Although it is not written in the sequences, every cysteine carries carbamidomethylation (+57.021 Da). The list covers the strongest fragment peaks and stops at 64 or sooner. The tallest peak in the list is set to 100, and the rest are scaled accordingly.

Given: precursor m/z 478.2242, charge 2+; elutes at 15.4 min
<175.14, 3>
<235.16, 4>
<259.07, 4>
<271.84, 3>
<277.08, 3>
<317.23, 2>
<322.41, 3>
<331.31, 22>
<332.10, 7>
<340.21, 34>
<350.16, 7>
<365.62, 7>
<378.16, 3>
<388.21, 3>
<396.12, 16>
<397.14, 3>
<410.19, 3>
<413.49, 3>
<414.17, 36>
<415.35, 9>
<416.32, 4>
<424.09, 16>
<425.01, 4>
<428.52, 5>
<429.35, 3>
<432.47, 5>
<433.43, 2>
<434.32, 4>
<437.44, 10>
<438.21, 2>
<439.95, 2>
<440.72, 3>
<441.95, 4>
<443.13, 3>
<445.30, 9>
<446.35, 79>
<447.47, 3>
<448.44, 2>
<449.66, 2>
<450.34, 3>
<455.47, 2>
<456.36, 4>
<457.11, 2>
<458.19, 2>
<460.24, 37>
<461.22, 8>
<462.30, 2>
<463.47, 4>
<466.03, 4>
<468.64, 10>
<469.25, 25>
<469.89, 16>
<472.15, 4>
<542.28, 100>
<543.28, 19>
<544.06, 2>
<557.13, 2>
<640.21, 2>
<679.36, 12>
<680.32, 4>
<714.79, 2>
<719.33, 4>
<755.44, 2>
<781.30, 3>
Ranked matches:
1. M[+15.9949]EHPGAAAR	0.99
Modifications: oxidation on M1
Mass error: -0.3 ppm
Bond coverage: 6 of 8
Measured neutral mass: 954.434 Da
Identified fragments:
mz,ion
542.28,y6+
414.17,b3+
340.21,y7++
469.25,precursor-H2O++
543.28,y6+ iso1
396.12,b3-H2O+
679.36,y7+
445.30,y5+
415.35,b3+ iso1
680.32,y7+ iso1
259.07,b2-H2O+
277.08,b2+
781.30,b8+
397.14,b3-H2O+ iso1
175.14,y1+
388.21,y4+
317.23,y3+

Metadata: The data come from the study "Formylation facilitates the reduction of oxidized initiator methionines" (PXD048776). Sample organism: Escherichia coli. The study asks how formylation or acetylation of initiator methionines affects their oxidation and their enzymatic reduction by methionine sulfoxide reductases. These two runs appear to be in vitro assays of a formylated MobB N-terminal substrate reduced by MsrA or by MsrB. The sample: method: C18 nanoLC, Orbitrap Fusion Lumos, positive mode, DDA CID. Protein digestion was performed with trypsin. Fragmentation by CID. MS2 resolution: low (0.5 m/z tolerance).